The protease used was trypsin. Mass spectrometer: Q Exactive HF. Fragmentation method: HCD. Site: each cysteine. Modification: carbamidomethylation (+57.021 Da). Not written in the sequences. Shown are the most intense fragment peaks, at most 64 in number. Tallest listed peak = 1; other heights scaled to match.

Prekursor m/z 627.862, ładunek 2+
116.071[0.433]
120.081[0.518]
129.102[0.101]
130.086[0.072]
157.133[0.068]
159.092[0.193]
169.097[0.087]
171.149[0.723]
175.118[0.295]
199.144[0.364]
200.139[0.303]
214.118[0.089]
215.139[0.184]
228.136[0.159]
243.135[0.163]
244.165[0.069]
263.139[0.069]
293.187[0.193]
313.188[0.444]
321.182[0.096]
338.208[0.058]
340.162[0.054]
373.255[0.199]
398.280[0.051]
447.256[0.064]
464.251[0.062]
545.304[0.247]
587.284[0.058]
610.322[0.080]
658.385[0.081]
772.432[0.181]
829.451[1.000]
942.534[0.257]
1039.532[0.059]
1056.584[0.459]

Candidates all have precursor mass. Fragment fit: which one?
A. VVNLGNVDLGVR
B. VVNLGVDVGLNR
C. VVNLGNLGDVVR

C = VVNLGNLGDVVR. Number of matched b and y ions: 8 for A, 7 for B and 10 for C.

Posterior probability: 99%
Matched peaks:
- a2, 171.149
- y1, 175.118
- b2, 199.144
- internal NL-CO, 200.139
- internal VN, 214.118
- internal NL, 228.136
- b3, 313.188
- y6-NH3^2+, 321.182
- y3, 373.255
- y5, 545.304
- y6, 658.385
- y7, 772.432
- y8, 829.451
- y9, 942.534
- y10, 1056.584